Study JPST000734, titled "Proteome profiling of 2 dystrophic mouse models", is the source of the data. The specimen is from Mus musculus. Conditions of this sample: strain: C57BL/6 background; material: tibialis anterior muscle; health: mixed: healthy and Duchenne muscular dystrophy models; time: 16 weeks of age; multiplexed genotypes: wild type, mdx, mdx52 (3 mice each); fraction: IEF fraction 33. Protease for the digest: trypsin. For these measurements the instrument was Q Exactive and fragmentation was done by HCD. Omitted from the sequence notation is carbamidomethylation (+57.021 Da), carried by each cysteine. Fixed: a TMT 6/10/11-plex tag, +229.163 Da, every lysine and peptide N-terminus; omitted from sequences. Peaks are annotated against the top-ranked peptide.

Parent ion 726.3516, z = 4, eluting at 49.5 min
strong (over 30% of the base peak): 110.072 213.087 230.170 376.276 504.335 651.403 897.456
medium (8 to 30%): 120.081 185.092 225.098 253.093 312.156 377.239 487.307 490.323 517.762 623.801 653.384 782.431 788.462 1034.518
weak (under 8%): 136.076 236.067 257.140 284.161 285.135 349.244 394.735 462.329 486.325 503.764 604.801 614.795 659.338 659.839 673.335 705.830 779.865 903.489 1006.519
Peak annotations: 376.28 [y1 +K] | 504.34 [y2 +Q] | 651.40 [y3 +F] | 788.46 [y4 +H] | 394.74 [y4^2+] | 903.49 [y5 +D] | 604.80 [y8^2+ +SSM] | 705.83 [y10^2+ +SD] | 377.24 [b1 +F] | 490.32 [b2 +I] | 653.38 [b3 +Y] | 782.43 [b4 +E] | 897.46 [b5 +N(+0.98)] | 1034.52 [b6 +H] | 517.76 [b6^2+] | 623.80 [b8^2+ +PD] | 673.34 [b9^2+ +V] | 486.33 [y2-18] | 487.31 [y2-17] | 614.80 [b8-18^2+] | 349.24 [a1] | 462.33 [a2] | 1006.52 [a6] | 185.09 [internal PD-28] | 213.09 [internal PD] | 225.10 [internal N(+0.98)H-28] | 253.09 [internal N(+0.98)H] | 257.14 [internal HF-28] | 285.14 [internal HF] | 312.16 [internal PDV] | 110.07 [imm. H] | 120.08 [imm. F] | 136.08 [imm. Y] | 230.17 [cleaved tag]
Best match: FIYEN(+0.98)HPDVFSDSSMDHFQK
Certainty: 99%
Molecular formula: C126[13C]8H190N28[15N]2O40S | Calculated mass: 2901.3685 Da | Precursor error: +3.0 ppm | Matched intensity: 96% | Backbone bonds with an ion: 15 of 19 | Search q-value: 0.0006 | Organism: Mus musculus | Observed mass: 2901.377 Da | Residues the ladder does not order: P7-D8, S11-D12, S13-M15